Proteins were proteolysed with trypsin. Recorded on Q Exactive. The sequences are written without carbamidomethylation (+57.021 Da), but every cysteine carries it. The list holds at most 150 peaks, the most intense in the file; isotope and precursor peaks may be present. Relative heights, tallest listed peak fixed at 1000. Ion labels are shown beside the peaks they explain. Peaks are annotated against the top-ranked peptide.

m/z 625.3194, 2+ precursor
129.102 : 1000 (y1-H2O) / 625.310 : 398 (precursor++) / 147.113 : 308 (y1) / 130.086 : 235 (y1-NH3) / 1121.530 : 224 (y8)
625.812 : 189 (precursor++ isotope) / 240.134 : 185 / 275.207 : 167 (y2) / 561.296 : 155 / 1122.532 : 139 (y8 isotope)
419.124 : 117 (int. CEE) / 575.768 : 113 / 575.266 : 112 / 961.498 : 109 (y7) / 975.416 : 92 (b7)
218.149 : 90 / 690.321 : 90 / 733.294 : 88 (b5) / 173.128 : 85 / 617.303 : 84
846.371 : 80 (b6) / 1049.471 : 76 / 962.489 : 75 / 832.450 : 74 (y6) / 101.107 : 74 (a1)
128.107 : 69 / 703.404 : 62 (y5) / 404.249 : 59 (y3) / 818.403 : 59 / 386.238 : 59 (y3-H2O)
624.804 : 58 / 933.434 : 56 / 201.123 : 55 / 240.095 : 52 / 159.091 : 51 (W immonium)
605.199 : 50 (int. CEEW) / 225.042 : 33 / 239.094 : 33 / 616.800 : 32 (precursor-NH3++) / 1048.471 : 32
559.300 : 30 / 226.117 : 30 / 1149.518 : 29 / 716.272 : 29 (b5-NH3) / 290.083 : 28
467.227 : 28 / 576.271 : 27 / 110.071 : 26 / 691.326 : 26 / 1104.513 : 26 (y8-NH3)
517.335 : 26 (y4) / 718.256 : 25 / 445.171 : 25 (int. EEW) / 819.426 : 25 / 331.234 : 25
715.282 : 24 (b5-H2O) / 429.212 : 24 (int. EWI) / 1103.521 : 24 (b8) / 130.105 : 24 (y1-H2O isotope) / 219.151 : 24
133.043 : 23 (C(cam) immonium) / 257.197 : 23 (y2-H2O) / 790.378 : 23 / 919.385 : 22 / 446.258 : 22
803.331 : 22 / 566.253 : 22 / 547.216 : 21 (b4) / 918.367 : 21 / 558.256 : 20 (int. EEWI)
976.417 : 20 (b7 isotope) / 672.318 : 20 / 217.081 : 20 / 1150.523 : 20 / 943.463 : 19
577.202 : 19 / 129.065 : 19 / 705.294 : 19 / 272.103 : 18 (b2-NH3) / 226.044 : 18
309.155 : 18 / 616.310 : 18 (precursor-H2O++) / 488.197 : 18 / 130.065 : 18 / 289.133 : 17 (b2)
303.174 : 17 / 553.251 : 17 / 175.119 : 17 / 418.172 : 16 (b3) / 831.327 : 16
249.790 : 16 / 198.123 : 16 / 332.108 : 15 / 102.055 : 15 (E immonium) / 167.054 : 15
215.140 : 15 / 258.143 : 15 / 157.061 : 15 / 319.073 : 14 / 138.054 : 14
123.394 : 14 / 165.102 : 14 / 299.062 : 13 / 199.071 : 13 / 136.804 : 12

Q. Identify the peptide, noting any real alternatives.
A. KCEEWIEKK
Probability correct: 0.90
Alternative assignments: none in contention
Apparently also in the isolation window: VTDDKEDDLAK [z=2] - b2 201.123, y2 218.149, y3 331.234, y4 446.258, b8 918.367, y9 1048.471, y10 1149.518